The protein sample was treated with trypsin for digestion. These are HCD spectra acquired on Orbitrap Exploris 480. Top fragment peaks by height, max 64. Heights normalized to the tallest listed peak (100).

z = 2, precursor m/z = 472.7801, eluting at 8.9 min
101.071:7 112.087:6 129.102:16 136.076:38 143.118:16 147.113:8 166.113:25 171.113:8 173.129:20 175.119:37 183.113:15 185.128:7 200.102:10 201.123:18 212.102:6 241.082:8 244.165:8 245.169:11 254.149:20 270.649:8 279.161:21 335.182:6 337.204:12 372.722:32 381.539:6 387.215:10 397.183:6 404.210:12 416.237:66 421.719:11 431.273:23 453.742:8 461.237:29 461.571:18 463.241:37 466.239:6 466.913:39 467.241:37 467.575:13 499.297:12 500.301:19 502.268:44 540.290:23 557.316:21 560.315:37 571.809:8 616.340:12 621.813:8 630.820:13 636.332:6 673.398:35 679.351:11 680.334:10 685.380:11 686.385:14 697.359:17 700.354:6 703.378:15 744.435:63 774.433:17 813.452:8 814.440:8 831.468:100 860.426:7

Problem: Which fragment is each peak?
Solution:
101.071: Imm-Q
112.087: Imm-R-NH3
129.102: y1-H2O
147.113: y1
173.129: a2
183.113: b2-H2O
201.123: b2
244.165: a3
254.149: b3-H2O
337.204: y5(2+)
372.722: y6(2+)
416.237: y7(2+)
431.273: y3
560.315: y4
673.398: y5
744.435: y6
813.452: y7-H2O
814.440: y7-NH3
831.468: y7

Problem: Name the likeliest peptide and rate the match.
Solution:
1. ISALEQRK 0.99